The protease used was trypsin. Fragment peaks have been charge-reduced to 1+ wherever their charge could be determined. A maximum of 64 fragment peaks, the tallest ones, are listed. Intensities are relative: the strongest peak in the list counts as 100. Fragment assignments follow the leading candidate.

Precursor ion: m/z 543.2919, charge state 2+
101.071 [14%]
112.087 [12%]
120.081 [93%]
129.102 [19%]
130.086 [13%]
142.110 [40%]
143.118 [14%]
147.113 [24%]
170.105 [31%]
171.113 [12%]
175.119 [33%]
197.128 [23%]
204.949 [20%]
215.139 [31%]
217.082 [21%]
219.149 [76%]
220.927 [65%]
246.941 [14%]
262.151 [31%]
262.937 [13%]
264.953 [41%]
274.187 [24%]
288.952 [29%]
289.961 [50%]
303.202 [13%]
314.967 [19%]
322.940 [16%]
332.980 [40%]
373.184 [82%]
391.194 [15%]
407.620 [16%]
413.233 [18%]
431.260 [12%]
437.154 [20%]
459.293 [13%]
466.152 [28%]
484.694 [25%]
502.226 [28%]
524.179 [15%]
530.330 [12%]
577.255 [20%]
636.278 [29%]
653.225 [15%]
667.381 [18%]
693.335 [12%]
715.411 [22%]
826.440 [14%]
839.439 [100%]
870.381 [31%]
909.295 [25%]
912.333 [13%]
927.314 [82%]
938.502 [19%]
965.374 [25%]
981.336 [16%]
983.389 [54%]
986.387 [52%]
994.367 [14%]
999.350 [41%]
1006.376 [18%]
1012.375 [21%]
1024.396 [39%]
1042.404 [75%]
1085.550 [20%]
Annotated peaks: 120.081 (F immonium); 129.102 (y1-H2O); 130.086 (y1-NH3); 147.113 (y1); 219.149 (a2); 459.293 (y5); 667.381 (y7); 839.439 (y9); 938.502 (y10)
Proposed sequence: FVGDAHAAGLK [0.98]
PTMs: none; Chemical formula: C49H76N14O14; Calculated monoisotopic mass: 1084.5665 Da; Cleavages seen: 5 of 10; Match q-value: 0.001; Precursor neutral mass: 1084.569 Da